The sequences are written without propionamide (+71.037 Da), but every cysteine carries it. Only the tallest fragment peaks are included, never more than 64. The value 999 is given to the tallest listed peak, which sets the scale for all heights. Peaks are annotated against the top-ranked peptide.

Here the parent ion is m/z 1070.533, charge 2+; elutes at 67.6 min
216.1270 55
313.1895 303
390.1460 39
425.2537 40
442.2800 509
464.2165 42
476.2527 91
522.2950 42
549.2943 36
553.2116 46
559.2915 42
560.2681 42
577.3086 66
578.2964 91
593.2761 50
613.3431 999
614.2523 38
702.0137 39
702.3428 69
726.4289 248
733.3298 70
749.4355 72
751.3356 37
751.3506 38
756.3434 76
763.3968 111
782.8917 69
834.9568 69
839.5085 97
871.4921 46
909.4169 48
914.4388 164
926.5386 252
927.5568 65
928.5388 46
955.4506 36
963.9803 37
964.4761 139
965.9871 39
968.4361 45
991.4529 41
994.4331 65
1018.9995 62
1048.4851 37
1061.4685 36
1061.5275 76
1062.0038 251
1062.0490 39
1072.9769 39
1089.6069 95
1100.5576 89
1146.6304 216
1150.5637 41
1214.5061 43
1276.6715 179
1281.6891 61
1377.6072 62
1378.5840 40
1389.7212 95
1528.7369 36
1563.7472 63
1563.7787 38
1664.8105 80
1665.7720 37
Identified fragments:
  313.19 b_3
  390.15 internal TCN
  425.25 y_4-17
  442.28 y_4
  476.25 b_4
  553.21 internal YTCN
  559.29 b_5-18
  560.27 b_5-17
  577.31 b_5
  613.34 y_6
  726.43 y_7
  733.33 b_6-18
  751.35 b_6
  839.51 y_8
  914.44 y_16(2+)
  926.54 y_9
  955.45 y_17-17(2+)
  963.98 y_17(2+)
  994.43 b_8
  1061.53 precursor-18(2+)
  1062.00 precursor-17(2+)
  1089.61 y_10
  1146.63 y_11
  1214.51 b_10
  1389.72 y_13
  1563.75 y_14
  1664.81 y_15
Proposed peptides: {"NVVYTCNEGYSLIGNPVAR": 0.99}
Monoisotopic mass: 2139.0419 Da; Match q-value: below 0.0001; From protein: Complement component C7 (C7, P10643); Neutral mass: 2139.051 Da; Residues whose order the peaks leave open: N1-V2, N7-E8, G14-N15, P16-R19
Looks chimeric with: ISGATFSVGSGSVYAYGVM[+15.9949]DR/2 at m/z 1070.50, with y_5 593.28, b_8 763.40, b_11 964.48, y_13 1377.61

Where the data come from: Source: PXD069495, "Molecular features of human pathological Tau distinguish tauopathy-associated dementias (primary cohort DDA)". Sample origin: Homo sapiens. Sample conditions: material: cerebral cortex; clinical group: Alzheimer disease; extract: sarkosyl-insoluble fraction. Protease for the digest: trypsin. The instrument used was timsTOF Pro.